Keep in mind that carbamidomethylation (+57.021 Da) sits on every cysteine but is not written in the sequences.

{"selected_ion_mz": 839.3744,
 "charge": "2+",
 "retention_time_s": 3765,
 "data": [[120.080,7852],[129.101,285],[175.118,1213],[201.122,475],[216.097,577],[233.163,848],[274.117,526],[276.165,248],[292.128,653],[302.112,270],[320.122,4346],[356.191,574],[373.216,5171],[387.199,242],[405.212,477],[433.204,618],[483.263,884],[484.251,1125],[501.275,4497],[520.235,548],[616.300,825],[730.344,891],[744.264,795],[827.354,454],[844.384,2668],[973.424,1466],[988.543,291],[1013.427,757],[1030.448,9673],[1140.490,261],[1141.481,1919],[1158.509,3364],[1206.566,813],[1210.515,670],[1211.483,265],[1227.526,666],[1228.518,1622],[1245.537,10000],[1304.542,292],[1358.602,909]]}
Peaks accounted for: 175.118: y1 +R, 276.165: y2 +T, 373.216: y3 +P, 501.275: y4 +Q, 616.300: y5 +D, 730.344: y6 +N, 844.384: y7 +N, 973.424: y8 +E, 1030.448: y9 +G, 1158.509: y10 +Q, 1245.537: y11 +S, 320.122: b3 +GDF, 433.204: b4 +L, 520.235: b5 +S, 356.191: y3-NH3, 483.263: y4-H2O, 484.251: y4-NH3, 827.354: y7-NH3, 1013.427: y9-NH3, 1140.490: y10-H2O, 1141.481: y10-NH3, 1227.526: y11-H2O, 1228.518: y11-NH3, 302.112: b3-H2O, 292.128: a3, 405.212: a4, 201.122: internal LS, 216.097: internal SQ, 120.080: Imm-F
Match: GDFLSQGENNDQPTR 0.99
Chemical formula: C68H104N22O28
Monoisotopic mass: 1676.7390 Da
Bonds covered: 12 of 14
Order not fixed by the main ion series: G1-F3

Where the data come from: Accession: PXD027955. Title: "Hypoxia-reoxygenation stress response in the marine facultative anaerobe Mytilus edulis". The sample under study is from Mytilus edulis. Recorded for this sample: material: digestive gland mitochondria; extract: phosphoprotein enrichment; treatment: normoxic control. Enzyme used for proteolysis: trypsin. Instrument for these spectra: Q Exactive.